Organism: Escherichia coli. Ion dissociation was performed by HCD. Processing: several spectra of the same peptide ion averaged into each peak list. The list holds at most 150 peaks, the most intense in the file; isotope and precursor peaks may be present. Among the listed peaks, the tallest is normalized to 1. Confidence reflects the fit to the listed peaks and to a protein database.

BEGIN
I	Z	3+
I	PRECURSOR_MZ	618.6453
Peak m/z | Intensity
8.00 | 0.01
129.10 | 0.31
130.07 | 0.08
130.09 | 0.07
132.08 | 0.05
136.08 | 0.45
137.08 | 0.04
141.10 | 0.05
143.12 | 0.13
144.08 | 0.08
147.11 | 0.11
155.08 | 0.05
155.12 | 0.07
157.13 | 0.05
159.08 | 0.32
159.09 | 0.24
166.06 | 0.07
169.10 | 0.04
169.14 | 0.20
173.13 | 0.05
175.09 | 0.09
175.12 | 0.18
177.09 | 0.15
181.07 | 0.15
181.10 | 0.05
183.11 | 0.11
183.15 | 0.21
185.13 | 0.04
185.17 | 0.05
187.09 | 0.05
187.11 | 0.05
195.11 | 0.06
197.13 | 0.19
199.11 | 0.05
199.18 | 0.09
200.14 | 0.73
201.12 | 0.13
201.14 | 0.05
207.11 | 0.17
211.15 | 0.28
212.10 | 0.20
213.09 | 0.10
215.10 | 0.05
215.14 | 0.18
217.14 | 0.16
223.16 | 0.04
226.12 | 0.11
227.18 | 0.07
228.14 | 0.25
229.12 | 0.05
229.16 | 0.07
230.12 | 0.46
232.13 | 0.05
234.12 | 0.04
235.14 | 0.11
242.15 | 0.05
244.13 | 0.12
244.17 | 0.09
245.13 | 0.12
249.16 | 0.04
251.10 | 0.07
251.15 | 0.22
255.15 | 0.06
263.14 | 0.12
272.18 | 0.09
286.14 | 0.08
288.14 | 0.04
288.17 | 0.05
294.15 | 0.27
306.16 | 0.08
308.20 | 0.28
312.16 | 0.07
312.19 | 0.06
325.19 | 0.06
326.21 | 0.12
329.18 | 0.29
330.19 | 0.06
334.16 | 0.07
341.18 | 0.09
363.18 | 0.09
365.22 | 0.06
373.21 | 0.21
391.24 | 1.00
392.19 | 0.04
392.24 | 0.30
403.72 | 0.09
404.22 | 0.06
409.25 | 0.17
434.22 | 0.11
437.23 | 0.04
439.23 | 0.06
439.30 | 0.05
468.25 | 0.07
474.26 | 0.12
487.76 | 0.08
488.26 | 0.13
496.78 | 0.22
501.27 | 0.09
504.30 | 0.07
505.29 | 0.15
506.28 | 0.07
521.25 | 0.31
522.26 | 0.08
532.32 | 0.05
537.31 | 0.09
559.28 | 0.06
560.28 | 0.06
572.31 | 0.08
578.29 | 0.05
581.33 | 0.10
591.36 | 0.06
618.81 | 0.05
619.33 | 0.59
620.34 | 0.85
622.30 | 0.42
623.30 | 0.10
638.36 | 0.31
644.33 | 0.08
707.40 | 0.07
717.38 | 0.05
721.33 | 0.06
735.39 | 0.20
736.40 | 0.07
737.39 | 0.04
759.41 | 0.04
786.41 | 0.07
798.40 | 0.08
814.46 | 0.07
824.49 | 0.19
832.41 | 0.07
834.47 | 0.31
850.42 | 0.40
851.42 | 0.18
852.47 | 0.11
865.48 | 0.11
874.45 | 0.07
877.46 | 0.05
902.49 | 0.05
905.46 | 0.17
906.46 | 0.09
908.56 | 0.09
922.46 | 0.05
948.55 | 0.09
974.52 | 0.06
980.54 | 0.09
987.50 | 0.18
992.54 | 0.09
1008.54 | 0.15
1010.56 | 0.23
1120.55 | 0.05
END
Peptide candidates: {"FWKDSGIAVDLTSAGMR": 0.99}
Modifications: none
Elemental formula: C82H128N22O25S
Share of listed intensity explained: 16%
Bond coverage: 11 of 16
Protein match: Intermembrane transport protein PqiB (pqiB, P43671)
Taxon: Escherichia coli
Order taken from the database: F1-W2, K3-G6, I7-A8
Assignments: 175.12 is y1 +R, 306.16 is y2 +M, 363.18 is y3 +G, 434.22 is y4 +A, 521.25 is y5 +S, 622.30 is y6 +T, 735.39 is y7 +L, 850.42 is y8 +D, 334.16 is b2 +FW, 721.33 is b6, 905.46 is b8 +IA, 560.28 is b10^2 +VD, 717.38 is y7-18, 832.41 is y8-18, 987.50 is b9-17, 877.46 is a8, 159.09 is immonium W, 522.26 is y5 M+1, 623.30 is y6 M+1, 736.40 is y7 M+1, 737.39 is y7 M+2, 851.42 is y8 M+1, 906.46 is b8 M+1